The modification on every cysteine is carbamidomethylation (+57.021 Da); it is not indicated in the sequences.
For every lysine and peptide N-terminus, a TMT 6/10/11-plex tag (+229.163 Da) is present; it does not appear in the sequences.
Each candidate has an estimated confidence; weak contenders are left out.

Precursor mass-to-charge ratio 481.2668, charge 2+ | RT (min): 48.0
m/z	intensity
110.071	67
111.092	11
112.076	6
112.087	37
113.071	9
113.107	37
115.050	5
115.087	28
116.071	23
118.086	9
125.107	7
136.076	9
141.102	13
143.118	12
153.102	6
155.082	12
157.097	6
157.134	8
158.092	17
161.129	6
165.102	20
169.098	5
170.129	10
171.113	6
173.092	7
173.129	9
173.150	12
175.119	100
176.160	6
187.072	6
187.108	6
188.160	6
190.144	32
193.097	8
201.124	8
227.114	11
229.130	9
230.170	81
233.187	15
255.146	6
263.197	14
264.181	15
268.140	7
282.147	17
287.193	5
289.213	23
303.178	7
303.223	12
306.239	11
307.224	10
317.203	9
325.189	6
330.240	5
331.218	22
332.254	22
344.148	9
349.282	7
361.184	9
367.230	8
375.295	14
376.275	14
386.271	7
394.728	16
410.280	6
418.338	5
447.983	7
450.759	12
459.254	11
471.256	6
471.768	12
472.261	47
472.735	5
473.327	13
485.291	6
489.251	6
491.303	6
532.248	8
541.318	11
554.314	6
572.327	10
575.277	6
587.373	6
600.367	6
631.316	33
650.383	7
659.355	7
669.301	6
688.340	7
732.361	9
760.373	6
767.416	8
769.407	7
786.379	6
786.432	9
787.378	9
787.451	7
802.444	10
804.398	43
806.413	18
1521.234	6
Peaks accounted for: 175.119 [y1 +R] | 303.178 [y2 +Q] | 631.316 [y6] | 331.218 [b1 +T] | 485.291 [b3 +PG] | 572.327 [b4 +S] | 659.355 [b5 +S] | 158.092 [y1-NH3] | 554.314 [b4-H2O] | 769.407 [b6-H2O] | 303.223 [a1] | 472.261 [precursor-H2O(2+)] | 112.087 [imm R-NH3] | 230.170 [whole tag]
Suggested sequence: TPGSSQR (confidence 98%)
Mods: only the fixed ones; Formula: C36[13C]4H69N12[15N]O14; Monoisotopic mass: 960.5191 Da; Precursor error: -0.1 ppm; Backbone bonds with an ion: 5 of 6; From protein: Glucose-6-phosphate 1-dehydrogenase (zwf, P29686); Location: 412-418; Taxon: Synechococcus elongatus; Precursor neutral mass: 960.519 Da; Order not fixed by the main ion series: P2-G3

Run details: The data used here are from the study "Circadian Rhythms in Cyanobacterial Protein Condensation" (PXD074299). The sample material stems from Synechococcus elongatus PCC 7942 = FACHB-805. Experimental condition: strain: PCC 7942; time: dawn; extract: soluble supernatant fraction. The peptides come from proteins digested with trypsin. Instrument used: Orbitrap Fusion Lumos. Fragmentation used: HCD.